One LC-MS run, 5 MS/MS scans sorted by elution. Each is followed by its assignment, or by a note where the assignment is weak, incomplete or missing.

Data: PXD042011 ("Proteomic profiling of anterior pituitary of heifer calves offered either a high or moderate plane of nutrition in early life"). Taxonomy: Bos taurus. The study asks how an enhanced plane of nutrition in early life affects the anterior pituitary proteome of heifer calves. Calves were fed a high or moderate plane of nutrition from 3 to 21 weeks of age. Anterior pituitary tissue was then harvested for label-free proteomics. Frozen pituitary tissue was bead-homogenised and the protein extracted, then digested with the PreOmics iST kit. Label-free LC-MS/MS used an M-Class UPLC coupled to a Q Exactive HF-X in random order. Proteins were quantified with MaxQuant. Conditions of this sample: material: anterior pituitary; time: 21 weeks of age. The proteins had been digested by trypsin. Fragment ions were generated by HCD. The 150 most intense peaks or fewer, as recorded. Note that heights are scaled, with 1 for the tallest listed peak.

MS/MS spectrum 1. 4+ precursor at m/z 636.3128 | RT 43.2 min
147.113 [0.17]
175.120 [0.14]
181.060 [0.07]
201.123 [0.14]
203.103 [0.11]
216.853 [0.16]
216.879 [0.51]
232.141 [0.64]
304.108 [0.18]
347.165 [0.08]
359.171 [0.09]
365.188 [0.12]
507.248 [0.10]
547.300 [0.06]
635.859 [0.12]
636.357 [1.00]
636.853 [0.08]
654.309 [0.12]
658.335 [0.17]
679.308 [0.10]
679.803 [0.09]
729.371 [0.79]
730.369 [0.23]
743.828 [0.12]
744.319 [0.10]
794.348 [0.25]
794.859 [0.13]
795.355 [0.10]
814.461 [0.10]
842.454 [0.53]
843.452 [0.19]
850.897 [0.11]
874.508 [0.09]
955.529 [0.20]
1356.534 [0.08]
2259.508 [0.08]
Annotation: {"175.120": "y1", "232.141": "y2", "347.165": "y3", "679.308": "y12++", "743.828": "y13++", "794.348": "y14++", "850.897": "y15++", "658.335": "b5", "729.371": "b6", "365.188": "b6++", "842.454": "b7", "955.529": "b8", "814.461": "a7", "679.803": "y12++ M+1", "730.369": "b6 M+1", "843.452": "b7 M+1"}
Candidate sequences:
1. RPEFQALLTESESEHGERVN[Deamidated]GR [0.90]
Matched intensity: 53%; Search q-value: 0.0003; Organism: Bos taurus; Neutral mass: 2541.222 Da

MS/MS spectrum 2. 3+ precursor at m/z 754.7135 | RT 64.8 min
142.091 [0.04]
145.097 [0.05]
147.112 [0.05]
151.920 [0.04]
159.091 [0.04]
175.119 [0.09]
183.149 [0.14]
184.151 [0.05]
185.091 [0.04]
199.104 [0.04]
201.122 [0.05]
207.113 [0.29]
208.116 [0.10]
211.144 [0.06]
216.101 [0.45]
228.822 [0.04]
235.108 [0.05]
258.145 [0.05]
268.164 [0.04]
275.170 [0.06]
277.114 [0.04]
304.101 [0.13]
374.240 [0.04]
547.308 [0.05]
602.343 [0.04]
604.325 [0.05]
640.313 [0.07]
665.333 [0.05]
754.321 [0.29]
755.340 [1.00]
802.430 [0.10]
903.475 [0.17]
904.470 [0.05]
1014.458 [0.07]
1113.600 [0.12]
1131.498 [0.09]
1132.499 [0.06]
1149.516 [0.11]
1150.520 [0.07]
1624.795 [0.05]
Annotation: {"147.112": "y1", "275.170": "y2", "374.240": "y3", "602.343": "y5", "802.430": "y7", "903.475": "y8", "1113.600": "y10", "1149.516": "b11", "258.145": "y2-NH3", "1131.498": "b11-H2O", "185.091": "a2", "904.470": "y8 M+1", "1132.499": "b11-H2O M+1", "1150.520": "b11 M+1"}
Candidate sequences:
1. DPDGLHQLDGTPLTAEDIVQK [0.90]
Matched intensity: 24%; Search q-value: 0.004; Organism: Bos taurus; Neutral mass: 2261.119 Da; Peptide ends: one end was not made by the enzyme

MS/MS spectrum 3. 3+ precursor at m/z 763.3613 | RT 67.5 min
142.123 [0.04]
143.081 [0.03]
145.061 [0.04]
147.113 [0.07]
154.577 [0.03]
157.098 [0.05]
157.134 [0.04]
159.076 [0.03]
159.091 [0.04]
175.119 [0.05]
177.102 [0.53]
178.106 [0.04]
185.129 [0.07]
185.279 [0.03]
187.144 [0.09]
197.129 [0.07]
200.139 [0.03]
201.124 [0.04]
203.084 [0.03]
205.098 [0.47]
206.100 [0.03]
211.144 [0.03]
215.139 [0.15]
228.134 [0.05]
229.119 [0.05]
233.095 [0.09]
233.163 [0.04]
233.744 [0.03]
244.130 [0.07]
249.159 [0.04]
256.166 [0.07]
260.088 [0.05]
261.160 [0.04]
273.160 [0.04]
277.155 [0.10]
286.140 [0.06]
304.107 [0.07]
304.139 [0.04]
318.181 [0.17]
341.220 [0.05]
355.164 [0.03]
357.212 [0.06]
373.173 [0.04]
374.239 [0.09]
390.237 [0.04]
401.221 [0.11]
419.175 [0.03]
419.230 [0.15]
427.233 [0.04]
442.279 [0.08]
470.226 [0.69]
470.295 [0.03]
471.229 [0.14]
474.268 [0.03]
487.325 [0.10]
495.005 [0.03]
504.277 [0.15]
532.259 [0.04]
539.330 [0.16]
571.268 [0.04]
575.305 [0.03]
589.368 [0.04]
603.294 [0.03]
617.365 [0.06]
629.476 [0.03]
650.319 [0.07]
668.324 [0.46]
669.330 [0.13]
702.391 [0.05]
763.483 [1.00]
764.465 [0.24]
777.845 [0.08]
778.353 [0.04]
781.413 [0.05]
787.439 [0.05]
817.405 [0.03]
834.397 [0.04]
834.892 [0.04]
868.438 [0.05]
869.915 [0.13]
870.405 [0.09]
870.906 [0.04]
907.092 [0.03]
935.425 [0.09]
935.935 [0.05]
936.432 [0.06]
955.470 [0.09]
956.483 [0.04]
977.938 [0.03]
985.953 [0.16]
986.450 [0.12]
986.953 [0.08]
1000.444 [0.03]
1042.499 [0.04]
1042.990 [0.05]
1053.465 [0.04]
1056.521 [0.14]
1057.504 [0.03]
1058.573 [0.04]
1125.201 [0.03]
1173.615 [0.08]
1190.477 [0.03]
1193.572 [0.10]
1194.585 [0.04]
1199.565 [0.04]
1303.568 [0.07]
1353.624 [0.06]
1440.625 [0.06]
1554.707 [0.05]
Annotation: {"147.113": "y1", "244.130": "y2", "373.173": "y3", "470.226": "y4", "571.268": "y5", "286.140": "y5++", "668.324": "y6", "781.413": "y7", "868.438": "y8", "955.470": "y9", "1056.521": "y10", "1193.572": "y11", "1353.624": "y12", "1440.625": "y13", "1554.707": "y14", "777.845": "y14++", "834.397": "y15++", "869.915": "y16++", "935.425": "y17++", "985.953": "y18++", "1042.499": "y19++", "205.098": "b2", "318.181": "b3", "419.230": "b4", "355.164": "y3-H2O", "650.319": "y6-H2O", "401.221": "b4-H2O", "532.259": "b5-H2O", "603.294": "b6-H2O", "177.102": "a2", "157.134": "internal AL-CO", "185.129": "internal AL", "187.144": "internal IT-CO", "197.129": "internal IT-H2O", "200.139": "internal LN-CO", "201.124": "internal SL", "203.084": "internal MA", "211.144": "internal LP", "215.139": "internal IT", "228.134": "internal LN", "233.095": "internal TM", "261.160": "internal FI", "178.106": "a2 M+1", "206.100": "b2 M+1", "471.229": "y4 M+1", "669.330": "y6 M+1", "778.353": "y14++ M+1", "834.892": "y15++ M+1", "935.935": "y17++ M+1", "936.432": "y17++ M+2", "986.450": "y18++ M+1", "986.953": "y18++ M+2", "1194.585": "y11 M+1"}
Candidate sequences:
1. GFITMALNSC[Carbamidomethyl]HTSSLPTPED[Dehydrated]K [0.75]
2. GFITMALNSC[Carbamidomethyl]HTSSLPTPE[Dehydrated]DK [0.10]
Neutral mass: 2287.062 Da

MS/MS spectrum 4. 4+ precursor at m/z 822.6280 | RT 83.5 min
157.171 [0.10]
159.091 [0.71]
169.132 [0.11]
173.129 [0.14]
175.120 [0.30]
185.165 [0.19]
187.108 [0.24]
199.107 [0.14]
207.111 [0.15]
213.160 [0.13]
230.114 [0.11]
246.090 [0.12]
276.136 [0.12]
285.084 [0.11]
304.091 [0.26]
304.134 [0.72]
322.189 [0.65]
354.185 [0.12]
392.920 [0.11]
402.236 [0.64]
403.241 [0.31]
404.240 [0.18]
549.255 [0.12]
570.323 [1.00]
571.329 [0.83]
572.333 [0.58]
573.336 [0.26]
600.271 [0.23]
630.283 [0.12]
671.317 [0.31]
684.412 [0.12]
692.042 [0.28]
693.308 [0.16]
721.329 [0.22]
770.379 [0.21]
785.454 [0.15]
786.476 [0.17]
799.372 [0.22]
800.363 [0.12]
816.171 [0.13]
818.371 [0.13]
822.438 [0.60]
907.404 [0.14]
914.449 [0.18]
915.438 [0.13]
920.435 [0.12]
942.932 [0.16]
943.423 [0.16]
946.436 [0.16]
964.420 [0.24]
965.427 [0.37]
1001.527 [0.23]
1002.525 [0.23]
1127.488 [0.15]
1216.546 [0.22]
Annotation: {"175.120": "y1", "322.189": "y2", "600.271": "y4", "799.372": "y6", "946.436": "y7", "671.317": "b6", "770.379": "b7", "914.449": "b9", "159.091": "imm. W"}
Candidate sequences:
1. KWDGSPVGSWDVSPQEHSDLMFQAYDFR selected as M+3 [0.90]
Matched intensity: 21%; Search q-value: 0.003; Neutral mass: 3286.483 Da (M+3 peak)

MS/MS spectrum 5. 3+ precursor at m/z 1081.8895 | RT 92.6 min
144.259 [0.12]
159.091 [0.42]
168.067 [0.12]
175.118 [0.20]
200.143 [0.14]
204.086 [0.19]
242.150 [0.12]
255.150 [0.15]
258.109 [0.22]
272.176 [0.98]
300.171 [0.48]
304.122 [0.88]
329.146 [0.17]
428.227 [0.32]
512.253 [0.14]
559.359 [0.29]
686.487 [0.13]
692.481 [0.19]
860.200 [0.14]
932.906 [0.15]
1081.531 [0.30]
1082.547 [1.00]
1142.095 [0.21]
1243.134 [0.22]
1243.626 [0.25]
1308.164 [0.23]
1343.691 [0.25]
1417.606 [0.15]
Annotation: {"175.118": "y1", "559.359": "y5", "1142.095": "y21++", "1243.134": "y23++", "300.171": "b2", "428.227": "b3", "272.176": "a2", "242.150": "internal IQ", "258.109": "internal QE", "329.146": "internal QEA", "159.091": "imm. W", "1243.626": "y23++ M+1"}
Candidate sequences:
1. WIQEAETTVNVLADASQRENALQDTVLAR selected as M+2 [0.60]
2. something else [0.40]
Neutral mass: 3242.647 Da (M+2 peak)